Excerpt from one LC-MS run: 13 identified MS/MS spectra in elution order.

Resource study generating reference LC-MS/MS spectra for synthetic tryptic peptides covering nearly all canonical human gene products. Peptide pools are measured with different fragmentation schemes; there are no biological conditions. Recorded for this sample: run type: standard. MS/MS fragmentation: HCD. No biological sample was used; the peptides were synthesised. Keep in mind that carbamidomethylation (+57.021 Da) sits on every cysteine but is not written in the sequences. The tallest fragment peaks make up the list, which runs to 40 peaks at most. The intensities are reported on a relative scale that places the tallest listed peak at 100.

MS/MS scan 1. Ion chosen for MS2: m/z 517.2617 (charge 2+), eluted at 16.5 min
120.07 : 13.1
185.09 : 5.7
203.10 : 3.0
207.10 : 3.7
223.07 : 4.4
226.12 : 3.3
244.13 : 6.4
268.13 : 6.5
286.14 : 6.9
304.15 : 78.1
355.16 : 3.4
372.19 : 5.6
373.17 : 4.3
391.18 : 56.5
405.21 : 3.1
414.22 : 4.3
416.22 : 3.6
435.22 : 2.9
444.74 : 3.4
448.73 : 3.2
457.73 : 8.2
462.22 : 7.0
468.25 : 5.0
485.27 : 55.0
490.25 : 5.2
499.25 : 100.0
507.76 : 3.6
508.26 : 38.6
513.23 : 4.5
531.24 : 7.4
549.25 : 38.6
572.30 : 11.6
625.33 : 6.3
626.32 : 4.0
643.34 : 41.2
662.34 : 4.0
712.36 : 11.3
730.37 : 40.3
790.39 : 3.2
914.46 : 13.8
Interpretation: DKQISASPST
ID confidence: firm, 99%
Next best: none close
Formula: C42H72N12O18; Monoisotopic mass: 1032.5088 Da
Peak assignments: y1 120.07 | int. SP 185.09 | y2 207.10 | b2-18 226.12 | b2 244.13 | y3-18 286.14 | y3 304.15 | b3-17 355.16 | b3 372.19 | y4-18 373.17 | y4 391.18 | b8-18(2+) 405.21 | b8(2+) 414.22 | b9-18(2+) 448.73 | b9(2+) 457.73 | y5 462.22 | b4-17 468.25 | b4 485.27 | prec-18(2+) 508.26 | y6-18 531.24 | y6 549.25 | b5 572.30 | b6-18 625.33 | b6-17 626.32 | b6 643.34 | y7 662.34 | b7-18 712.36 | b7 730.37 | y8 790.39 | b9 914.46

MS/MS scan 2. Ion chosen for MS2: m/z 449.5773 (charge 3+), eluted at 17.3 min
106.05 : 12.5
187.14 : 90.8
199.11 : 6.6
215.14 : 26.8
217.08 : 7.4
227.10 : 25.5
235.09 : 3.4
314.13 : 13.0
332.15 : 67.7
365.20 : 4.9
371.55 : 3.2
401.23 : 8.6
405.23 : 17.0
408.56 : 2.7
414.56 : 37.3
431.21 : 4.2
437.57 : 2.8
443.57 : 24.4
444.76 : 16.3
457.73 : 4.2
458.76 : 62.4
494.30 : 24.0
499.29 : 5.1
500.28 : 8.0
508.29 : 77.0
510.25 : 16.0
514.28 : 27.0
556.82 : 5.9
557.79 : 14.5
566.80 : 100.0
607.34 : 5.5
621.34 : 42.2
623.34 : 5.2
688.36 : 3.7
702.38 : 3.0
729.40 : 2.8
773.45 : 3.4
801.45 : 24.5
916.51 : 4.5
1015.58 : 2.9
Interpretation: TILHRTGHVPES
ID confidence: firm, 99%
Next best: none close
Formula: C58H95N19O18; Monoisotopic mass: 1345.7102 Da
Peak assignments: y1 106.05 | a2 187.14 | int. PE-28 199.11 | b2 215.14 | y2-18 217.08 | int. PE 227.10 | y2 235.09 | y3-18 314.13 | y3 332.15 | y4 431.21 | prec-18(3+) 443.57 | b8(2+) 458.76 | b9-18(2+) 499.29 | b9(2+) 508.29 | y9(2+) 510.25 | b10(2+) 556.82 | y10-18(2+) 557.79 | y10(2+) 566.80 | b11(2+) 621.34 | y11(2+) 623.34 | b8 916.51 | b9 1015.58

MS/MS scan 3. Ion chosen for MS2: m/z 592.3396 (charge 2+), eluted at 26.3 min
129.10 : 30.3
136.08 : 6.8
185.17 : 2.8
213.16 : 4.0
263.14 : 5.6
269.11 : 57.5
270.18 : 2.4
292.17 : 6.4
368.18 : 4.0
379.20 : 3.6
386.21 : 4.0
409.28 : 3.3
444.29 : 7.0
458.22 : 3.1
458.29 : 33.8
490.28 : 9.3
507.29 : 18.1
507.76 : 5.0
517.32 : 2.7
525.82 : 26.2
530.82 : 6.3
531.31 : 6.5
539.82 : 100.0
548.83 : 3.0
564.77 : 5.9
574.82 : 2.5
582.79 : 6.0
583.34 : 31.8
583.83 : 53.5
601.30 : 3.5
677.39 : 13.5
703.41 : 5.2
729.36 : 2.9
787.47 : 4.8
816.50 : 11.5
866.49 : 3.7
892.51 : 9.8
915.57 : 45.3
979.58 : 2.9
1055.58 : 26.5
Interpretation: KYSKPVLVYS
ID confidence: firm, 99%
Next best: none close
Formula: C57H90N12O15; Monoisotopic mass: 1182.6649 Da
Peak assignments: imm. Y 136.08 | int. VL-28 185.17 | int. VL 213.16 | int. VY 263.14 | y2 269.11 | b2 292.17 | y3 368.18 | b3 379.20 | int. PVLV 409.28 | b8(2+) 458.29 | b4 507.29 | b9-18(2+) 530.82 | b9-17(2+) 531.31 | b9(2+) 539.82 | prec-18(2+) 583.34 | prec-17(2+) 583.83 | y6 677.39 | b6 703.41 | y7-18 787.47 | b7 816.50 | y8 892.51 | b8 915.57 | y9 1055.58

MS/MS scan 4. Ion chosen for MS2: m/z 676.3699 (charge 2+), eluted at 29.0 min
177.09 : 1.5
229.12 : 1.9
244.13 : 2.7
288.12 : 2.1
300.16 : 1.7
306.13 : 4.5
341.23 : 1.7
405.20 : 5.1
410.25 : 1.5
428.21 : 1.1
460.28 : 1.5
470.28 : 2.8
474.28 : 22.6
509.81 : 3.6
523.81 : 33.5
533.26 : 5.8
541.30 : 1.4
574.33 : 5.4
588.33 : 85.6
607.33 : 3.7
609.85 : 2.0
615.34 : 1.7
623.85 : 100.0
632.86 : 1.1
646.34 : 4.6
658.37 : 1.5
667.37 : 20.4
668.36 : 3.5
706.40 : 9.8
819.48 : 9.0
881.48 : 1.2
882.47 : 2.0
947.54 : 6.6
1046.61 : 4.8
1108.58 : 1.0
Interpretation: RAIEHVLQVEAS
ID confidence: firm, 99%
Next best: none close
Formula: C58H98N18O19; Monoisotopic mass: 1350.7256 Da
Peak assignments: y2 177.09 | int. VE 229.12 | y3-18 288.12 | int. VEA 300.16 | y3 306.13 | b3 341.23 | y4 405.20 | b7(2+) 410.25 | int. QVEA 428.21 | b8(2+) 474.28 | b9(2+) 523.81 | y5 533.26 | b10(2+) 588.33 | b5 607.33 | b11-17(2+) 615.34 | b11(2+) 623.85 | y6 646.34 | prec-18(2+) 667.37 | b6 706.40 | b7 819.48 | y8 882.47 | b8 947.54 | b9 1046.61

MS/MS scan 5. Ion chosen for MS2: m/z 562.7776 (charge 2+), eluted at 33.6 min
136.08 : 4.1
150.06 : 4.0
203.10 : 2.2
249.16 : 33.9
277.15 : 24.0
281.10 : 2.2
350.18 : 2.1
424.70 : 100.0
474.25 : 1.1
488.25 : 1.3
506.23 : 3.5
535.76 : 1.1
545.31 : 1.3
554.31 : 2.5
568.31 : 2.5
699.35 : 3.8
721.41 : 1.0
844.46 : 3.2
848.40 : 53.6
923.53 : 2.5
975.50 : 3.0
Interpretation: LYPEKNVMM
ID confidence: firm, 99%
Next best: none close
Formula: C50H81N11O14S2; Monoisotopic mass: 1123.5406 Da
Peak assignments: imm. Y 136.08 | y1 150.06 | a2 249.16 | b2 277.15 | y2 281.10 | y7(2+) 424.70 | b8(2+) 488.25 | y8(2+) 506.23 | int. PEKNV 568.31 | int. PEKNVM 699.35 | b7 844.46 | y7 848.40 | b8 975.50

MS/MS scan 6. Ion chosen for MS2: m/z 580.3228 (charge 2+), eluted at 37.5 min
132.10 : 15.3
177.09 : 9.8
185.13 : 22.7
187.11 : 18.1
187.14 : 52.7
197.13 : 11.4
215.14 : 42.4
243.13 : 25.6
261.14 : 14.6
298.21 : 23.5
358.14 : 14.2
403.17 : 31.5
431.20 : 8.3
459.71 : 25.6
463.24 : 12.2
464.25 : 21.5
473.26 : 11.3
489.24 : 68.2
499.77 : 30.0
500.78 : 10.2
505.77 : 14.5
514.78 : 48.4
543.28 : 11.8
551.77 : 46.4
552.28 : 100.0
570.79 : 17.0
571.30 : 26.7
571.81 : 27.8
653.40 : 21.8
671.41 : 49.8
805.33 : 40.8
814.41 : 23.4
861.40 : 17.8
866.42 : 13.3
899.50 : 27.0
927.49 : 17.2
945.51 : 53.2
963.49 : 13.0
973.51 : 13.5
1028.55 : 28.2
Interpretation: TIQKTVPMEI
ID confidence: good, 90%
Next best: none close
Formula: C51H90N12O16S; Monoisotopic mass: 1158.6318 Da
Peak assignments: y1 132.10 | a2 187.14 | b2-18 197.13 | b2 215.14 | y2-18 243.13 | y2 261.14 | int. PME 358.14 | y8-18(2+) 464.25 | y8(2+) 473.26 | y4 489.24 | b9-18(2+) 505.77 | b9(2+) 514.78 | prec-17(2+) 571.81 | b6-18 653.40 | b6 671.41 | b8 899.50 | y8-18 927.49 | y8 945.51 | b9 1028.55

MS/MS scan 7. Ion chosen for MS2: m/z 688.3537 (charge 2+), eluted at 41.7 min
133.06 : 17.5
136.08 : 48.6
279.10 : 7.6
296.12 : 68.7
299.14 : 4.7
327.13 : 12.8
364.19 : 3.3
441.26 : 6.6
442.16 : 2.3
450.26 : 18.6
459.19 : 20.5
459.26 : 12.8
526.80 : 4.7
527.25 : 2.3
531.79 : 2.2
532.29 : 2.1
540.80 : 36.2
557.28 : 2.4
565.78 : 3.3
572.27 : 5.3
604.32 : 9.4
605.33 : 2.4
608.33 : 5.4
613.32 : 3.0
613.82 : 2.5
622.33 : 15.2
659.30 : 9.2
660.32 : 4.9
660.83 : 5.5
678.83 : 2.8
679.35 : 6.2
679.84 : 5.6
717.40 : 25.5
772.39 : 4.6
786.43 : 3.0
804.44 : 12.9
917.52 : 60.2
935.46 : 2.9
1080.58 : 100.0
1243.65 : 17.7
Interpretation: NRVAYLSLYYN
ID confidence: firm, 99%
Next best: none close
Formula: C64H94N16O18; Monoisotopic mass: 1374.6932 Da
Peak assignments: y1 133.06 | imm. Y 136.08 | y2-17 279.10 | y2 296.12 | int. YY-28 299.14 | int. YY 327.13 | int. YLS 364.19 | b4 441.26 | y3-17 442.16 | b8-18(2+) 450.26 | y3 459.19 | b8(2+) 459.26 | int. SLYY 527.25 | b9-18(2+) 531.79 | b9-17(2+) 532.29 | b9(2+) 540.80 | y4 572.27 | b5 604.32 | b10-18(2+) 613.32 | b10-17(2+) 613.82 | b10(2+) 622.33 | y5 659.30 | prec-18(2+) 679.35 | prec-17(2+) 679.84 | b6 717.40 | y6 772.39 | b7-18 786.43 | b7 804.44 | b8 917.52 | y7 935.46 | b9 1080.58 | b10 1243.65

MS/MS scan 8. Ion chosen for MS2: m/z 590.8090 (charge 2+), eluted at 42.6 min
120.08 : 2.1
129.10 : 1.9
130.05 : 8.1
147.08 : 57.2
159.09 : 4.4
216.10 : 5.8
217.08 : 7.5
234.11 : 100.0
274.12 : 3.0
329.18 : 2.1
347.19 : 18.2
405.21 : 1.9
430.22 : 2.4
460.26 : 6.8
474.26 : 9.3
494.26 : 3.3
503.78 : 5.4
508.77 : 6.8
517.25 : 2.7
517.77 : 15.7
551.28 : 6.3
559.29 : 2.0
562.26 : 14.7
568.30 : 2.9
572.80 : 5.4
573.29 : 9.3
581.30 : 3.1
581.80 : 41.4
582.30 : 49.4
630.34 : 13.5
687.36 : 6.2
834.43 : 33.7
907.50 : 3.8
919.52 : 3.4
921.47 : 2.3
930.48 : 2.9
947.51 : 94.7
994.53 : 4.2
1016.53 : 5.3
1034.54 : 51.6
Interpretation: WSRSLGFLSQ
ID confidence: firm, 99%
Next best: none close
Formula: C54H81N15O15; Monoisotopic mass: 1179.6037 Da
Peak assignments: imm. F 120.08 | y1-17 130.05 | y1 147.08 | imm. W 159.09 | y2-18 216.10 | y2-17 217.08 | y2 234.11 | b2 274.12 | y3-18 329.18 | y3 347.19 | int. SLGF 405.21 | b3 430.22 | b8(2+) 474.26 | y4 494.26 | b9-18(2+) 508.77 | b4 517.25 | b9(2+) 517.77 | y5 551.28 | prec-18(2+) 581.80 | prec-17(2+) 582.30 | b5 630.34 | b6 687.36 | b7 834.43 | y8 907.50 | a8 919.52 | b8-17 930.48 | b8 947.51 | y9 994.53 | b9-18 1016.53 | b9 1034.54

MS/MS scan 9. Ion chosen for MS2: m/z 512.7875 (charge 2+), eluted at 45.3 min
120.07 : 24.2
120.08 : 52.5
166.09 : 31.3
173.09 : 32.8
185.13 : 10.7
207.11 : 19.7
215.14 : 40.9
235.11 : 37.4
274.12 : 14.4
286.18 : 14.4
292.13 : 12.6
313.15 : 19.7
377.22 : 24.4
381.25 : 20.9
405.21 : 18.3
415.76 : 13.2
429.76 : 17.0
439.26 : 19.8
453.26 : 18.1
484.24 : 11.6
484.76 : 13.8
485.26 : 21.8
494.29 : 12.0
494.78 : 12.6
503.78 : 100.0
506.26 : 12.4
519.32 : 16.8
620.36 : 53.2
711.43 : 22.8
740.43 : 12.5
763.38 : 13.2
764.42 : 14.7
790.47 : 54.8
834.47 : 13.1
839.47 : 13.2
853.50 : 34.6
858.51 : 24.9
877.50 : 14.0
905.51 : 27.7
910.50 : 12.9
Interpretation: FSGLTSKLAT
ID confidence: firm, 99%
Next best: none close
Formula: C46H77N11O15; Monoisotopic mass: 1023.5601 Da
Peak assignments: y1 120.07 | imm. F 120.08 | y2-18 173.09 | int. LA 185.13 | a2 207.11 | int. LT 215.14 | b2 235.11 | b3-18 274.12 | y3-18 286.18 | b3 292.13 | a4 377.22 | b4 405.21 | y9(2+) 439.26 | b9(2+) 453.26 | prec-18(2+) 503.78 | b5 506.26 | y5 519.32 | y6 620.36 | y8 790.47 | b8 834.47 | y9 877.50 | b9 905.51

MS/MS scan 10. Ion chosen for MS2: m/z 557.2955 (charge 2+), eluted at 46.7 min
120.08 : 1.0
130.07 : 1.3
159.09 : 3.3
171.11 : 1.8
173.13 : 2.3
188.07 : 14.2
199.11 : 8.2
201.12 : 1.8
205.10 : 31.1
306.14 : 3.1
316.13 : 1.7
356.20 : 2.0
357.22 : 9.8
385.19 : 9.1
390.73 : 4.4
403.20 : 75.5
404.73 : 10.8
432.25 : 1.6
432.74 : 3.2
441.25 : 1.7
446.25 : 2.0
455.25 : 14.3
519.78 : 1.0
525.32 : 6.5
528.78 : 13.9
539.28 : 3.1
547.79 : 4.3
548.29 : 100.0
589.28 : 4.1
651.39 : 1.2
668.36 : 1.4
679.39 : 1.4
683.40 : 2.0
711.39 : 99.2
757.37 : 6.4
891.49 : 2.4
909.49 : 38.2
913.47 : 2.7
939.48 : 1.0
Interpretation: SLRPAWPTW
ID confidence: firm, 99%
Next best: none close
Formula: C54H76N14O12; Monoisotopic mass: 1112.5767 Da
Peak assignments: imm. W 159.09 | int. PT-28 171.11 | a2 173.13 | int. PT 199.11 | b2 201.12 | y1 205.10 | y2 306.14 | b6(2+) 356.20 | b3 357.22 | y3-18 385.19 | y3 403.20 | b7(2+) 404.73 | b8-18(2+) 446.25 | b8(2+) 455.25 | b5 525.32 | prec-18(2+) 548.29 | y4 589.28 | a6 683.40 | b6 711.39 | y6 757.37 | b8-18 891.49 | b8 909.49 | y7 913.47

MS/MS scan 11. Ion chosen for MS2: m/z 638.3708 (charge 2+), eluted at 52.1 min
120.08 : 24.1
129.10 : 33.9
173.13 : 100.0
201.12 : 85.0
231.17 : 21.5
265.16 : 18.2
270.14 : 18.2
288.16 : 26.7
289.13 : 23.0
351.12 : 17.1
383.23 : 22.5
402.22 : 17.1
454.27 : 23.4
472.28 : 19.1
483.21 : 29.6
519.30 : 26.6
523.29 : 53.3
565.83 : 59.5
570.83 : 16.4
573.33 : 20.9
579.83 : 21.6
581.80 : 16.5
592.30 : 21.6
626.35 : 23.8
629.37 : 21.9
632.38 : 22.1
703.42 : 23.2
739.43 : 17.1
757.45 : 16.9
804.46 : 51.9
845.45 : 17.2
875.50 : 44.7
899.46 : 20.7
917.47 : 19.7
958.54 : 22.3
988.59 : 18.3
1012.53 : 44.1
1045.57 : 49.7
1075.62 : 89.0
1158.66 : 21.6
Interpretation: TVSLATAICKIV
ID confidence: firm, 99%
Next best: none close
Formula: C56H102N14O17S; Monoisotopic mass: 1274.7268 Da
Peak assignments: a2 173.13 | b2 201.12 | y2 231.17 | b3-18 270.14 | b3 288.16 | int. CK 289.13 | b4-18 383.23 | int. ICK 402.22 | b5-18 454.27 | b5 472.28 | y4 519.30 | b10(2+) 523.29 | b11-18(2+) 570.83 | b6 573.33 | b11(2+) 579.83 | b7-18 626.35 | prec-18(2+) 629.37 | y5 632.38 | y6 703.42 | b8-18 739.43 | b8 757.45 | y7 804.46 | y8 875.50 | b9 917.47 | y9 988.59 | b10 1045.57 | y10 1075.62 | b11 1158.66

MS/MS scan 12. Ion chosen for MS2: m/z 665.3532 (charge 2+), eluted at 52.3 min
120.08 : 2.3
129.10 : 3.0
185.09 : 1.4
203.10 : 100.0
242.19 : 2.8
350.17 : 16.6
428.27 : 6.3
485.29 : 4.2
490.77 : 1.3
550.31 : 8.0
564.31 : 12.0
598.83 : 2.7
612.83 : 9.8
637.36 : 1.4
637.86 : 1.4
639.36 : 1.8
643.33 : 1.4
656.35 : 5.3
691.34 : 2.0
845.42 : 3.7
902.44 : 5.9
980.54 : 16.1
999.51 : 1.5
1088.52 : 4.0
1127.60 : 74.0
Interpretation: KLWGPGPPFFPS
ID confidence: firm, 99%
Next best: none close
Formula: C68H92N14O14; Monoisotopic mass: 1328.6917 Da
Peak assignments: imm. F 120.08 | y2-18 185.09 | y2 203.10 | b2 242.19 | y3 350.17 | b3 428.27 | b4 485.29 | b9(2+) 490.77 | b10(2+) 564.31 | b11(2+) 612.83 | b6 639.36 | int. PGPPFF 643.33 | prec-18(2+) 656.35 | y6 691.34 | y8 845.42 | y9 902.44 | b9 980.54 | y10 1088.52 | b10 1127.60

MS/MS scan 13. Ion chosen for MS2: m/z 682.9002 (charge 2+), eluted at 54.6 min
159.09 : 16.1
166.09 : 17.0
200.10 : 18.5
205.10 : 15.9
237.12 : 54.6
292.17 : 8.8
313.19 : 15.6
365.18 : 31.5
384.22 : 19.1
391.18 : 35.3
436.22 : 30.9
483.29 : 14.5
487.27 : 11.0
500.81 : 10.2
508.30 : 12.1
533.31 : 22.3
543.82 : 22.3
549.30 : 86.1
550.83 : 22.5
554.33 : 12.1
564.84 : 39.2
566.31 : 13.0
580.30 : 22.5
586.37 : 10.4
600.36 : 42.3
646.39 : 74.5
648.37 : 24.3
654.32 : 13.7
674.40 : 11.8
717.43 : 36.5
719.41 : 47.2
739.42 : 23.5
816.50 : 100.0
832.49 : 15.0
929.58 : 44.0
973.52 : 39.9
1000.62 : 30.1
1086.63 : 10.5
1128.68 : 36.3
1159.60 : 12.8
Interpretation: YKQIIAVLAQAF
ID confidence: firm, 99%
Next best: none close
Formula: C66H105N15O16; Monoisotopic mass: 1363.7864 Da
Peak assignments: y1 166.09 | int. AQ 200.10 | y2 237.12 | b2 292.17 | int. LAQ 313.19 | y3 365.18 | int. LAQA 384.22 | y4 436.22 | b9(2+) 500.81 | b4 533.31 | y5 549.30 | b10(2+) 564.84 | b11(2+) 600.36 | b5 646.39 | y6 648.37 | b6 717.43 | y7 719.41 | b7 816.50 | y8 832.49 | b8 929.58 | b9 1000.62 | b10 1128.68